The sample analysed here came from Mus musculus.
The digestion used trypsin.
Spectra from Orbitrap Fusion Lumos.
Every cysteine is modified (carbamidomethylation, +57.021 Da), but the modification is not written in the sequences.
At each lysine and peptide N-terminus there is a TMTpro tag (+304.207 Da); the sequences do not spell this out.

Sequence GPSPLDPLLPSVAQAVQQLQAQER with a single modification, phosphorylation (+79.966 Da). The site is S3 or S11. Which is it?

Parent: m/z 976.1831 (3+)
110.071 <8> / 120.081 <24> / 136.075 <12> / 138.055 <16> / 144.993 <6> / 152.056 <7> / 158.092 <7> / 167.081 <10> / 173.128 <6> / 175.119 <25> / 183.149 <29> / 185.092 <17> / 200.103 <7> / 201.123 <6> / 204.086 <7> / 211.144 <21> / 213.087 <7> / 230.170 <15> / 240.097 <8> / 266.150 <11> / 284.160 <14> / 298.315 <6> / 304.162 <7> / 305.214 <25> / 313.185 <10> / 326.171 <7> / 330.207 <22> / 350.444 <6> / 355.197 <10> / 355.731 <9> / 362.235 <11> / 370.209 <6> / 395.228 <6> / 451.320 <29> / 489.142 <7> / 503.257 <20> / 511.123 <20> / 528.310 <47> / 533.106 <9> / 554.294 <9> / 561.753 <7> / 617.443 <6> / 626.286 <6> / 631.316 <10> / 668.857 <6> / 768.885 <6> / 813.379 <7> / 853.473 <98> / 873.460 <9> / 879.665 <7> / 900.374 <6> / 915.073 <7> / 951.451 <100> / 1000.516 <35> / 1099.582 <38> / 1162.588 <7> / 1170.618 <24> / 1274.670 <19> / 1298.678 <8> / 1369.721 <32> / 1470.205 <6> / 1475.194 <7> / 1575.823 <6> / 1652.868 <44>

Supporting ion data: b6 at 951.451, b9 at 1274.670 and y15 at 1652.868. Fit: S3, not S11. Modified at S3: GPS[Phospho]PLDPLLPSVAQAVQQLQAQER.

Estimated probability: 0.99
Peak labels:
m/z 158.09: y1-NH3
m/z 167.08: internal PS-H2O
m/z 175.12: y1
m/z 183.15: internal PL-CO
m/z 185.09: internal PS
m/z 200.10: internal AQ
m/z 211.14: internal PL
m/z 213.09: internal DP
m/z 266.15: internal PSV-H2O
m/z 284.16: internal PSV
m/z 304.16: y2
m/z 305.21: cleaved tag
m/z 313.19: internal LQA
m/z 326.17: internal PLD
m/z 355.20: internal PSVA
m/z 362.24: b1
m/z 370.21: internal QQL
m/z 503.26: y4
m/z 528.31: b3-H3PO4
m/z 554.29: internal PSVAQA
m/z 626.29: b3
m/z 631.32: y5
m/z 853.47: b6-H3PO4
m/z 951.45: b6
m/z 1000.52: y8
m/z 1099.58: y9
m/z 1170.62: y10
m/z 1274.67: b9
m/z 1298.68: y11
m/z 1369.72: y12
m/z 1652.87: y15